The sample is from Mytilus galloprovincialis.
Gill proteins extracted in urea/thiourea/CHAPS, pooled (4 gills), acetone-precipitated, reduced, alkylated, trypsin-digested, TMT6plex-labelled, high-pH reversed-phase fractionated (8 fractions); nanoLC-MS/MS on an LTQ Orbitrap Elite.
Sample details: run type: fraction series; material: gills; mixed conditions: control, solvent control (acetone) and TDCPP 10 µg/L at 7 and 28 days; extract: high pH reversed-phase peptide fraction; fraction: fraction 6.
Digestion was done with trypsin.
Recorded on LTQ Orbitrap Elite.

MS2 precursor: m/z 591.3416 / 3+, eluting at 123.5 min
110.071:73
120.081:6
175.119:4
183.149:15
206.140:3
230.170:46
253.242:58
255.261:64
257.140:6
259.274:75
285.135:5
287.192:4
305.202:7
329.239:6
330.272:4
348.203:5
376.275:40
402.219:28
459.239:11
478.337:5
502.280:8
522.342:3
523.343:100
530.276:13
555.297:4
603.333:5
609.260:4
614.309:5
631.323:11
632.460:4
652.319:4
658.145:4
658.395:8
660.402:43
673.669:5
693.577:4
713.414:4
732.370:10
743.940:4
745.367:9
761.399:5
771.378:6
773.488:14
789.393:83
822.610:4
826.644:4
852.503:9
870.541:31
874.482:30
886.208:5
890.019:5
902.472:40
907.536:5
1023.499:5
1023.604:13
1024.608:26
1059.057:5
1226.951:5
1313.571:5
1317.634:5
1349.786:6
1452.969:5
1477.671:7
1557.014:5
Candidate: (tmt)-GN(deam)GATTGLPLHFK(tmt), 99%
Modifications: a TMT 6/10/11-plex tag on the N-terminus, deamidation on N2 and a TMT 6/10/11-plex tag on K13; Formula: C75[13C]8H132N18[15N]2O22; Calculated monoisotopic mass: 1771.0034 Da; Precursor error: -0.3 ppm; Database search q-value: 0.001; Source protein: Peptidyl-prolyl cis-trans isomerase (MGAL_10B077720, A0A8B6ER39); Protein positions: 48-60; Species: Mytilus galloprovincialis; Neutral mass: 1771.003 Da; Stretches of unproven order: none
Peak annotations: H immonium = 110.071, F immonium = 120.081, intact tag = 230.170, int HF-CO = 257.140, int HF = 285.135, b1 = 287.192, int PLH = 348.203, y1 = 376.275, b2 = 402.219, b3 = 459.239, a4 = 502.280, y2 = 523.343, b4 = 530.276, a5 = 603.333, b5 = 631.323, y3 = 660.402, b6 = 732.370, a7 = 761.399, b7-H2O = 771.378, y4 = 773.488, b7 = 789.393, y5 = 870.541, a8 = 874.482, b8 = 902.472